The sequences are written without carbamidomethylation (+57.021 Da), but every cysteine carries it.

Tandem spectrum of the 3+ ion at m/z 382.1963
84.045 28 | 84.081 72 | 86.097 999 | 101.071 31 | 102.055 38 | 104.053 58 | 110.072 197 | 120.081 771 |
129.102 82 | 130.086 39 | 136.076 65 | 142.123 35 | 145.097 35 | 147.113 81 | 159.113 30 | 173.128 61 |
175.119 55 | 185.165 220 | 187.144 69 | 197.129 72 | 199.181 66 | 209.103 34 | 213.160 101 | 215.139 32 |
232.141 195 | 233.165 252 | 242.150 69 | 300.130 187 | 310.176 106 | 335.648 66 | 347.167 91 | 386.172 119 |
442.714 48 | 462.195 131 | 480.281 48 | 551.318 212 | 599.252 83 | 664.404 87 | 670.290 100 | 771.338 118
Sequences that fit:
#1 FIITAHDDGR | 0.99
Modified residues: none
Intensity explained: 70%
Bonds covered: 8 of 9
From protein: Fascin (fscn1a, A0A8C4E5S0)
Precursor neutral mass: 1143.567 Da
Fragment assignments:
84.045 28 [?] | 84.081 72 [?] | 86.097 999 [imm(L/I)] | 101.071 31 [?] | 102.055 38 [?] | 104.053 58 [?] | 110.072 197 [imm(H)] | 120.081 771 [imm(F)] |
129.102 82 [?] | 130.086 39 [?] | 136.076 65 [?] | 142.123 35 [?] | 145.097 35 [?] | 147.113 81 [?] | 159.113 30 [?] | 173.128 61 [?] |
175.119 55 [y1] | 185.165 220 [?] | 187.144 69 [IT-CO internal] | 197.129 72 [IT-H2O internal] | 199.181 66 [?] | 209.103 34 [AH internal] | 213.160 101 [?] | 215.139 32 [IT internal] |
232.141 195 [y2] | 233.165 252 [a2] | 242.150 69 [?] | 300.130 187 [y5++] | 310.176 106 [?] | 335.648 66 [y6++] | 347.167 91 [y3] | 386.172 119 [y7++] |
442.714 48 [y8++] | 462.195 131 [y4] | 480.281 48 [?] | 551.318 212 [?] | 599.252 83 [y5] | 664.404 87 [?] | 670.290 100 [y6] | 771.338 118 [y7]

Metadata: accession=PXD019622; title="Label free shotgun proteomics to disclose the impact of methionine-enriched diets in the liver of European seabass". The origin of the sample is Dicentrarchus labrax. Recorded for this sample: material: liver; time: 85 days of feeding. The proteins underwent trypsin digestion. Instrument = Q Exactive.